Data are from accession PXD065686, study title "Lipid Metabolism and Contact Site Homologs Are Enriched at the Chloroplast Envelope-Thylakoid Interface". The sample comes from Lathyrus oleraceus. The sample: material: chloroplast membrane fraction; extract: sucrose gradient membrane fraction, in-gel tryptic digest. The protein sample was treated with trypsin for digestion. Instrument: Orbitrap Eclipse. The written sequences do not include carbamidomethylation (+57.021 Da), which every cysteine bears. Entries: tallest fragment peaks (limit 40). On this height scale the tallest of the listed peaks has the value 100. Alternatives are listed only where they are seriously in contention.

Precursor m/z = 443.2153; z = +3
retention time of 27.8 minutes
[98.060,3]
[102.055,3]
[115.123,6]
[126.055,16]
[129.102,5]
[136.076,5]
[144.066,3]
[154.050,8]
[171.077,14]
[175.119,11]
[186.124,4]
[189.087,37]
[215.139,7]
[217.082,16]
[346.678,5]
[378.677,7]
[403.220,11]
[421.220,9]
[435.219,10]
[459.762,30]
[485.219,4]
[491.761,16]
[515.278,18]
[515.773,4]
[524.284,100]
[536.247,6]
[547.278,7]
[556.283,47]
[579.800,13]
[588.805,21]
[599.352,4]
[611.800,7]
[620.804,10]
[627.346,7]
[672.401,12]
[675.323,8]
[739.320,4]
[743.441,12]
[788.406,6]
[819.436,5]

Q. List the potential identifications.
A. SEELIRDM[Oxidation]YR
P(correct): 0.99

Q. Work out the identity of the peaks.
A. y1 at 175.12; y3 at 485.22; y5++ at 378.68; y6++ at 435.22; y7++ at 491.76; y8++ at 556.28; y9++ at 620.80; b2 at 217.08; y3-CH4SO at 421.22; y4-CH4SO at 536.25; y5-NH3 at 739.32; y5-CH4SO++ at 346.68; y6-CH4SO++ at 403.22; y7-CH4SO++ at 459.76; y8-CH4SO++ at 524.28; y8-H2O++ at 547.28; y9-CH4SO++ at 588.81; y9-H2O++ at 611.80; a2 at 189.09; imm. E at 102.06; imm. Y at 136.08